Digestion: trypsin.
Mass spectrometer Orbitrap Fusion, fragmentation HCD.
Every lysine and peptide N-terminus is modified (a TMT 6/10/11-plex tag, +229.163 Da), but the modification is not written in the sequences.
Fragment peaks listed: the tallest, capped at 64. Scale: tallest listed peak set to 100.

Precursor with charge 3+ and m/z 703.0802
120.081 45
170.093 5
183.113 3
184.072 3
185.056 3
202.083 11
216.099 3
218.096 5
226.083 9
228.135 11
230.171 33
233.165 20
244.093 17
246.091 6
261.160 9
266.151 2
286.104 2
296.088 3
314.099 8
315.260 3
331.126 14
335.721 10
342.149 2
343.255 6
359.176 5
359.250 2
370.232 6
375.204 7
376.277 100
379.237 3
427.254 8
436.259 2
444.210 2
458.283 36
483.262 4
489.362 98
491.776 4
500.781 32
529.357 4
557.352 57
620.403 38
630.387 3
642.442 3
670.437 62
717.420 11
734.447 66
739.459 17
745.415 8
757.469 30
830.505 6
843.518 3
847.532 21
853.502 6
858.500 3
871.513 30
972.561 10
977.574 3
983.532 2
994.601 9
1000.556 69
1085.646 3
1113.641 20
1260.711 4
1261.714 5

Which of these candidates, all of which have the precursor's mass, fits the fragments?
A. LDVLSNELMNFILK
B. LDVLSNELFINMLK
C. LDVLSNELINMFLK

The answer is B.

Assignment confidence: 99%
Fragment ions:
y1 376.28
y2 489.36
y3 620.40
y4 734.45
y5 847.53
y6 994.60
b1 343.26
b2 458.28
b3 557.35
b4 670.44
b5 757.47
b6 871.51
b7 1000.56
b8 1113.64
b9 1260.71
y1-NH3 359.25
y4-NH3 717.42
y5-NH3 830.51
y6-NH3 977.57
b5-H2O 739.46
b6-H2O 853.50
b7-NH3 983.53
a1 315.26
a3 529.36
a4 642.44
a6 843.52
a7 972.56
a8 1085.65
internal SN-H2O 184.07
internal SN 202.08
internal NE-CO 216.10
internal NM-CO 218.10
internal NE-H2O 226.08
internal IN 228.14
internal LF-CO 233.17
internal NE 244.09
internal NM 246.09
internal LF 261.16
internal SNE 331.13
internal INM 359.18
internal FIN 375.20
internal LSNE 444.21
immonium F 120.08
intact tag 230.17
b9 isotope 1261.71